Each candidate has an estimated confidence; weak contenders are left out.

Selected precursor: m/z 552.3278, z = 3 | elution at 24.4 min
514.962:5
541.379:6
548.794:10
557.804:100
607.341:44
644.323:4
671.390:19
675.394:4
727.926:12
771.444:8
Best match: ISLKVPAGVDSGSRLR [highly likely, 90%]
Mods: none; Molecular formula: C71H127N23O22; Error: +5.4 ppm; Cleavages seen: 6 of 15
Fragment matches: [(675.394, "y6"), (557.804, "y11 2+"), (607.341, "y12 2+"), (671.390, "y13 2+"), (727.926, "y14 2+"), (771.444, "y15 2+"), (541.379, "b5"), (548.794, "y11-H2O 2+")]

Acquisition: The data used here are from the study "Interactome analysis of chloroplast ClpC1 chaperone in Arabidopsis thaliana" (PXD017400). The sample was sourced from Arabidopsis thaliana. Experimental condition: material: rosette leaf, StrepTactin affinity eluate. Enzymatic digestion was performed using trypsin. Mass spectrometer used: Q Exactive.